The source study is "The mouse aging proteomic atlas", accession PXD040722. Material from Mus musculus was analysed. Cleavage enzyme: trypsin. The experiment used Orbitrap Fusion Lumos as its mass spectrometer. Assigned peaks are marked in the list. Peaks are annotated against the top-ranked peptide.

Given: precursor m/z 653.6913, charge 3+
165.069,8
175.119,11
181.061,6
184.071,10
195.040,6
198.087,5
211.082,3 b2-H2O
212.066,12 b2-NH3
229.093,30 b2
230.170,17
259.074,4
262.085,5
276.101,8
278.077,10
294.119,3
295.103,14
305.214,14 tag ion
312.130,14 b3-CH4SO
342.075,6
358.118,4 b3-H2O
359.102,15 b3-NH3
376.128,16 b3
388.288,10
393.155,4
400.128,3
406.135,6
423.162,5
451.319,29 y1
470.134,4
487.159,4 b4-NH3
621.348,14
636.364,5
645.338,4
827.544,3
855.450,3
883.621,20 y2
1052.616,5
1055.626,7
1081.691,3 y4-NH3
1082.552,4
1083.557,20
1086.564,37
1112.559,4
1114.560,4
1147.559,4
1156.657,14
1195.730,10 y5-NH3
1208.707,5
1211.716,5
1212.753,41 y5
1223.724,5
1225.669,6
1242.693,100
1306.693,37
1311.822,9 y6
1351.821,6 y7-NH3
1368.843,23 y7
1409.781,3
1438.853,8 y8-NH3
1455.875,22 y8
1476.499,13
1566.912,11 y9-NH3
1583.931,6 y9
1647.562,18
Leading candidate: NNM[Oxidation]QSGVNNTK[TMTpro]K[TMTpro]
Confidence: 99%
Other candidates: none close
Modified residues: oxidation on M3, a TMTpro tag on K11 and a TMTpro tag on K12; Molecular formula: C68[13C]14H141N21[15N]4O27S; Monoisotopic mass: 1958.0501 Da; Error: +1.0 ppm; Intensity explained: 39%; Backbone bonds with an ion: 8 of 11; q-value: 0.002; Taxon: Mus musculus; Measured neutral mass: 1958.052 Da; Stretches of unproven order: N8-T10